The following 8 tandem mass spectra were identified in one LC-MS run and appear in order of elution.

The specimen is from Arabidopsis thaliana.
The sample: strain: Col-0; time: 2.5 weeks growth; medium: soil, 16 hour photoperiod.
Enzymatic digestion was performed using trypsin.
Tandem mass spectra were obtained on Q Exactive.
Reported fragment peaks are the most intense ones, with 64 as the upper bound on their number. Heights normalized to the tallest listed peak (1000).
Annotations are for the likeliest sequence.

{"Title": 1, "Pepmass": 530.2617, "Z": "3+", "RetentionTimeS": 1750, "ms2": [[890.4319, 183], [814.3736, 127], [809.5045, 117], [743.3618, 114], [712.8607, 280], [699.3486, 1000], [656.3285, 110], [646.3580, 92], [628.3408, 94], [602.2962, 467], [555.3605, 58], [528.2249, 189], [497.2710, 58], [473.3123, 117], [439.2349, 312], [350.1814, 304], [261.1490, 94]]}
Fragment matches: y5++ 350.18, y3 439.23, y4 602.30, b6-H2O 628.34, b6 646.36, y5 699.35, y6 814.37, b8 890.43
Suggested sequence: FSKPSVEDPYYTR
Confidence: strong
Molecular formula: C73H105N17O23
Precursor mass error: +4.0 ppm
Share of listed intensity explained: 69%
Cleavages seen: 5 of 12
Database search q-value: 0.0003
Neutral mass: 1587.763 Da

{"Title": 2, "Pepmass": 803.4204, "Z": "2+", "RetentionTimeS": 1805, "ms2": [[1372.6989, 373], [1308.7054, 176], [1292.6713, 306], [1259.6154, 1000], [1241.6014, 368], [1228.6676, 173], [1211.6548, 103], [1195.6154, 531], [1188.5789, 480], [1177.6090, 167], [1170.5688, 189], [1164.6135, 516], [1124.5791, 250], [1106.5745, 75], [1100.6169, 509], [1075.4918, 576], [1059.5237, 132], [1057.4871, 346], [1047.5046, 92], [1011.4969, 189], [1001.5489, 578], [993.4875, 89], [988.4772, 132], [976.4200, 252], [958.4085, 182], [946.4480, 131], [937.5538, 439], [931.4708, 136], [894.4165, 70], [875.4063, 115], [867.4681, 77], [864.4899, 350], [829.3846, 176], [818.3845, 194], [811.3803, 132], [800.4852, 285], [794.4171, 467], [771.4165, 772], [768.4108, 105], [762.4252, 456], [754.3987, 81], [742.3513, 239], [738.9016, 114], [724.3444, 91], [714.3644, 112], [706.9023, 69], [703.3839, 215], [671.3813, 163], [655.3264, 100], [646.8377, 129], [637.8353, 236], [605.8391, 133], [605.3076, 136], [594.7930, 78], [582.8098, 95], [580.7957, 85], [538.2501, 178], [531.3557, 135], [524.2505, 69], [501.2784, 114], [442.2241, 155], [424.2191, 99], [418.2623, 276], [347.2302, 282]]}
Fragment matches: y3 347.23, b4-H2O 424.22, y9++ 501.28, y5 531.36, b9++ 538.25, y10++ 582.81, b10++ 594.79, y11-H2O++ 637.84, y11++ 646.84, y12-CH4SO++ 671.38, y12++ 703.38, y13-CH4SO++ 706.90, a6 714.36, b6-H2O 724.34, y13++ 738.90, b6 742.35, parent-H2O++ 794.42, b7-H2O 811.38, b7 829.38, y8 864.49, y9-CH4SO 937.55, b8-H2O 958.41, b8 976.42, y9 1001.55, b9-CH4SO 1011.50, b9-H2O 1057.49, b9 1075.49, y10-CH4SO 1100.62, b10-CH4SO 1124.58, y10 1164.61, b10-H2O 1170.57, b10 1188.58, b11-CH4SO 1195.62, y11-CH4SO 1228.67, b11-H2O 1241.60, b11 1259.62, y11 1292.67, b12-CH4SO 1308.71, b12 1372.70
Suggested sequence: EAIQYHSM(ox)VLAISK
Confidence: very strong
Molecular formula: C71H116N18O22S
Precursor mass error: +1.9 ppm
Share of listed intensity explained: 72%
Cleavages seen: 12 of 13
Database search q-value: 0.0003
From protein: Protein FLUORESCENT IN BLUE LIGHT, chloroplastic (FLU, Q940U6)
Neutral mass: 1604.826 Da

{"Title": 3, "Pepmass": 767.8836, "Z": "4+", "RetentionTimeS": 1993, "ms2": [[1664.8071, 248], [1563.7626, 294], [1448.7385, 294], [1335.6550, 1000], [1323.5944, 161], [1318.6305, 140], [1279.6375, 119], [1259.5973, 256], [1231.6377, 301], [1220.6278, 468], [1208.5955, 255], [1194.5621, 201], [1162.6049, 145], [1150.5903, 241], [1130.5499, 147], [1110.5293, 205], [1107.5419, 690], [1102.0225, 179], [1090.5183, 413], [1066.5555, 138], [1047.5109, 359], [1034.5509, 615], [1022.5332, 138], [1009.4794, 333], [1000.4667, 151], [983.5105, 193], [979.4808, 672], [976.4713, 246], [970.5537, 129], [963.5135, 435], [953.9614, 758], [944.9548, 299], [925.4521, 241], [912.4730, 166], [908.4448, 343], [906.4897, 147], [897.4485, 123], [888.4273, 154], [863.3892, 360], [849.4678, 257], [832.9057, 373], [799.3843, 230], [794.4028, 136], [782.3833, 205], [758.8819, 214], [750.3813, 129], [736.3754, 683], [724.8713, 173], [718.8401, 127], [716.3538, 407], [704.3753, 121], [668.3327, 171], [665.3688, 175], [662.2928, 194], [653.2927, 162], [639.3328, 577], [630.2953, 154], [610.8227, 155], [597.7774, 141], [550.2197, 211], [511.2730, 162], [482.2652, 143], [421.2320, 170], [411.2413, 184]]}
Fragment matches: y3 421.23, b9++ 482.27, b4 511.27, y10++ 610.82, b5 639.33, y11++ 668.33, y12-NH3++ 716.35, y12++ 724.87, b6 736.38, y13++ 782.38, y6 794.40, y14++ 832.91, b7 849.47, y15-NH3++ 888.43, b8 906.49, y7 908.44, y16++ 925.45, y17-H2O++ 944.95, y17++ 953.96, b9 963.51, b10-CH4SO 970.55, y8 979.48, y18-NH3++ 1009.48, b10 1034.55, y9-NH3 1090.52, y21-NH3++ 1102.02, y9 1107.54, y21++ 1110.53, b11 1162.60, y10 1220.63, y24++ 1279.64, y11-NH3 1318.63, y11 1335.66, y12 1448.74, y13 1563.76, y14 1664.81
Suggested sequence: IM(ox)IHQPLGGAQGGQTDIDIQANEMLHHK
Confidence: very strong
Molecular formula: C130H210N40O42S2
Precursor mass error: +2.8 ppm
Share of listed intensity explained: 69%
Cleavages seen: 19 of 27
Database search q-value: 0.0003
Neutral mass: 3067.505 Da

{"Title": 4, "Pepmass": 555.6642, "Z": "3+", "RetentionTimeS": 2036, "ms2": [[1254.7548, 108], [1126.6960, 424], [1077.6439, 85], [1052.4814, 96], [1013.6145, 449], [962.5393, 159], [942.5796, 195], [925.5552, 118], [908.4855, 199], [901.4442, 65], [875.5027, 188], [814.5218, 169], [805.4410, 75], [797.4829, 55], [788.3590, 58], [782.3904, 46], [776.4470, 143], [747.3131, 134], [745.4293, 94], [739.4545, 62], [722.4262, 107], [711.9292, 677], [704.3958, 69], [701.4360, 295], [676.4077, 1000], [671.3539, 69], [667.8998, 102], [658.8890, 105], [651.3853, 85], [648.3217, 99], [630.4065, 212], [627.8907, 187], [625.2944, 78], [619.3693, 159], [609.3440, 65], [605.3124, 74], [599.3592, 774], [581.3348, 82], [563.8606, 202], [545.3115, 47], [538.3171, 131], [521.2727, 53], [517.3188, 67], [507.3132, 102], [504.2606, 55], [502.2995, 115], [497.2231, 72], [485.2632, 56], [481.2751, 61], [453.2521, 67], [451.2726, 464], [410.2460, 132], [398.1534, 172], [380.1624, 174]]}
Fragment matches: y12+++ 451.27, y4-NH3 485.26, y4 502.30, y9++ 507.31, b5-H2O 521.27, y10++ 563.86, y11-NH3++ 619.37, y11++ 627.89, y5 630.41, int(PQLAQI) 651.39, y12-NH3++ 667.90, y12++ 676.41, y6 701.44, y13++ 711.93, y14++ 776.45, y7-NH3 797.48, y7 814.52, y8-NH3 925.56, y8 942.58, y9 1013.61, y10 1126.70, y11 1254.75
Suggested sequence: LEAPQLAQIAKQVQK
Confidence: very strong
Molecular formula: C74H129N21O22
Precursor mass error: +5.2 ppm
Share of listed intensity explained: 59%
Cleavages seen: 11 of 14
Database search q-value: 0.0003
From protein: ATP synthase subunit delta, chloroplastic (ATPD, Q9SSS9)
Neutral mass: 1663.971 Da

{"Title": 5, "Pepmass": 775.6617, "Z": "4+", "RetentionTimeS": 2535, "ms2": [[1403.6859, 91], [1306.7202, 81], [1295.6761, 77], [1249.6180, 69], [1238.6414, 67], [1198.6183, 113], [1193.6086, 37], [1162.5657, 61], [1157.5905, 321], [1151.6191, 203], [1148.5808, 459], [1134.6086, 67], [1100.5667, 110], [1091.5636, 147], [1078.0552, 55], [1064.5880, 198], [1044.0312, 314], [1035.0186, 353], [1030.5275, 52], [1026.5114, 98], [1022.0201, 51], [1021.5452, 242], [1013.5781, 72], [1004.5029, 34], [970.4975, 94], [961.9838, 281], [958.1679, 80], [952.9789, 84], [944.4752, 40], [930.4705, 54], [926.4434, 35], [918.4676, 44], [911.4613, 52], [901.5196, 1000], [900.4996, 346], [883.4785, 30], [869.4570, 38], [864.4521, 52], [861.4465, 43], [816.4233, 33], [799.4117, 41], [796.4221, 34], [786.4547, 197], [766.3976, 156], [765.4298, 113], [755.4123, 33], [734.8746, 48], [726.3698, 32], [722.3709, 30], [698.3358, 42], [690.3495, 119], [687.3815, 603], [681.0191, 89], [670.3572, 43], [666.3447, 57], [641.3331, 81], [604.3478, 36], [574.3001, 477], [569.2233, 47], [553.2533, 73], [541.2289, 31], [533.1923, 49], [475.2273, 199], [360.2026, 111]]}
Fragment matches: y3 360.20, y4 475.23, y5 574.30, b6-H2O 666.34, y6-NH3 670.36, y6 687.38, b7-H2O 765.43, b7-NH3 766.40, y7 786.45, b16-NH3++ 861.45, y8-NH3 883.48, y8 900.50, y26+++ 958.17, b18-NH3++ 961.98, b18++ 970.50, y9 1013.58, b19-H2O++ 1035.02, b19++ 1044.03, b20-H2O++ 1091.56, b20++ 1100.57, b21-H2O++ 1148.58, b21++ 1157.59, b22-NH3++ 1198.62
Suggested sequence: QVIDDIVKSSSLQSHTSNFLNVLVDANR
Confidence: strong
Molecular formula: C133H219N39O46
Precursor mass error: +5.8 ppm
Share of listed intensity explained: 56%
Cleavages seen: 9 of 27
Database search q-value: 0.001
From protein: ATP synthase subunit delta, chloroplastic (ATPD, Q9SSS9)
Neutral mass: 3098.618 Da

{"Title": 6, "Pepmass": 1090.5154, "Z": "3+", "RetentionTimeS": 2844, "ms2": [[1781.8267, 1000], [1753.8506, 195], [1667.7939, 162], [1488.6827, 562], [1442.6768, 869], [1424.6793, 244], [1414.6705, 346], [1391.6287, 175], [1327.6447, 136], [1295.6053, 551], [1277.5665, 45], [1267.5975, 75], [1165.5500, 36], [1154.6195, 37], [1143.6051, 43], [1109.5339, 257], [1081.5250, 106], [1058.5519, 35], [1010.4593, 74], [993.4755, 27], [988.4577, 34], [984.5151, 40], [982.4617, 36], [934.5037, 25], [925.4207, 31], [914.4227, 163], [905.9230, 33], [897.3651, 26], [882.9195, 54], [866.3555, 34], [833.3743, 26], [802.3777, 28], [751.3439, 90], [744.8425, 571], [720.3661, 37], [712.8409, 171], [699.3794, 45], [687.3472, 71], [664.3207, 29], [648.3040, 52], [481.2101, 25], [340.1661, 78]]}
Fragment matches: b11++ 648.30, y7-CH4SO 687.35, b12-H2O++ 712.84, y13++ 744.84, y7 751.34, y8 866.36, b16-NH3++ 882.92, b8 897.37, y17-NH3++ 905.92, y17++ 914.42, a9 982.46, b18++ 988.46, b9 1010.46, a10 1081.53, b10 1109.53, y10 1165.55, b11 1295.61, y12 1391.63, a12 1414.67, b12-H2O 1424.68, b12 1442.68, y13 1488.68, b15 1667.79, b16 1781.83
Suggested sequence: (pyro)-QVQDDGDRLVWFPGANPPEWLDGSM(ox)IGDR
Confidence: strong
Molecular formula: C144H209N39O47S
Precursor mass error: +11.0 ppm
Share of listed intensity explained: 86%
Cleavages seen: 12 of 28
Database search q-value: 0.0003
Neutral mass: 3268.524 Da

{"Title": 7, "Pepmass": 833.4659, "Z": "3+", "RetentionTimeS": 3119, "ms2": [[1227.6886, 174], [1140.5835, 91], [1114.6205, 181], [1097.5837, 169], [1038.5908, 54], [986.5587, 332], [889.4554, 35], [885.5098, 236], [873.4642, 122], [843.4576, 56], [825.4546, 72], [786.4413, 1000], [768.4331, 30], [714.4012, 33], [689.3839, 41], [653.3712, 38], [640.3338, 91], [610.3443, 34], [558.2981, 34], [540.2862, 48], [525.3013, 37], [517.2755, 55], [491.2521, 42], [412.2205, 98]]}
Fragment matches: int(VPSQ) 412.22, b6-H2O 540.29, b6 558.30, int(PSQVLD) 640.33, b7-H2O 653.37, y6 689.38, y13++ 714.40, y7-H2O 768.43, y7 786.44, b9-H2O 825.45, b9 843.46, y8 885.51, y9 986.56, y10-NH3 1097.58, y10 1114.62, b12-H2O 1140.58, y11 1227.69
Suggested sequence: SQLGTALTALDSLLQTVPSQVLDK
Confidence: strong
Molecular formula: C109H188N28O38
Precursor mass error: +4.8 ppm
Share of listed intensity explained: 88%
Cleavages seen: 9 of 23
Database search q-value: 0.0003
Neutral mass: 2497.376 Da

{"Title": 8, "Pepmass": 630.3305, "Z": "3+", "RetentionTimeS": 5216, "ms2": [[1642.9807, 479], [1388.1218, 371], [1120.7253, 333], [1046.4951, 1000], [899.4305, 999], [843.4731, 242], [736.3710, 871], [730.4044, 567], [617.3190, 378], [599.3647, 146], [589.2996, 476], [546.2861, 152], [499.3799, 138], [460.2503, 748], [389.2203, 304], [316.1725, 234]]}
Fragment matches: b3 316.17, y4 389.22, y5 460.25, y6 589.30, b6 617.32, b7 730.40, y7 736.37, b8 843.47, y8 899.43, y9 1046.50
Suggested sequence: LAMVAMLIFYFEAGQGK
Confidence: very strong
Molecular formula: C89H137N19O22S2
Precursor mass error: +3.7 ppm
Share of listed intensity explained: 78%
Cleavages seen: 9 of 16
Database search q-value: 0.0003
Neutral mass: 1887.970 Da